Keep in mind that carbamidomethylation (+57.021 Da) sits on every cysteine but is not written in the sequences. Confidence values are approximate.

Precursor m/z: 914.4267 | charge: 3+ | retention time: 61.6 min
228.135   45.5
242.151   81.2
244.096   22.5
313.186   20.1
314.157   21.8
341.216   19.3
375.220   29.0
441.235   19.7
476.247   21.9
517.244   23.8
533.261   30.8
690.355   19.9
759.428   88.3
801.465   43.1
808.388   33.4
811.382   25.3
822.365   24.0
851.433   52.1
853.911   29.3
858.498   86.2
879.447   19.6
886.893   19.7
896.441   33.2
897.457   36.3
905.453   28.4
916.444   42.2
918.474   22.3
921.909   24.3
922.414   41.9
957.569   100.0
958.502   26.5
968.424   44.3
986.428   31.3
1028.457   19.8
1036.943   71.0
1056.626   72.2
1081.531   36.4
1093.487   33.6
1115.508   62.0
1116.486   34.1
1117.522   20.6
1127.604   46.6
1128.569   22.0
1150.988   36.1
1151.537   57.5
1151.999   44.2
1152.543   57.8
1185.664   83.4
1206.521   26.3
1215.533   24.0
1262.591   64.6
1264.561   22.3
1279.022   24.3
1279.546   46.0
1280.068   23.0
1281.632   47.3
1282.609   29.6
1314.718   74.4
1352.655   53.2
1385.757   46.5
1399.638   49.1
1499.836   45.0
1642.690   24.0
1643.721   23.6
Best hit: ALGAQDLTEAEGWHFFCFQGEATR (0.99)
Calculated monoisotopic mass: 2740.2340 Da | Mass error: +8.8 ppm | Explained intensity: 26% | Bond coverage: 14 of 23 | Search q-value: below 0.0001 | Protein: Thialysine N-epsilon-acetyltransferase (SAT2, Q96F10) | Position in protein: 142-165 | Species: Homo sapiens | Neutral mass: 2740.258 Da
Fragment annotation:
| m/z | ion |
|---|---|
| 476.247 | y4 |
| 533.261 | y5 |
| 808.388 | y7 |
| 968.424 | y8 |
| 1115.508 | y9 |
| 1399.638 | y11 |
| 1642.690 | y13 |
| 921.909 | y15(2+) |
| 986.428 | y16(2+) |
| 1036.943 | y17(2+) |
| 1093.487 | y18(2+) |
| 1150.988 | y19(2+) |
| 242.151 | b3 |
| 313.186 | b4 |
| 1206.521 | y20-NH3(2+) |
| 1081.531 | b11-H2O |
| 922.414 | y15(2+) M+1 |

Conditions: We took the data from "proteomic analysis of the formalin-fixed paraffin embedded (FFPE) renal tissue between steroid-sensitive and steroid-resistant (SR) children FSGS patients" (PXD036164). Sampled organism(s): Homo sapiens. FFPE sections deparaffinized (xylene, ethanol series), lysed/reduced/alkylated at 99°C, trypsin digested, C18 desalted; EASY-nLC 1200 C18 75 min gradient on Q Exactive HF-X, DDA, HCD. Enzyme: trypsin. Ions fragmented via HCD.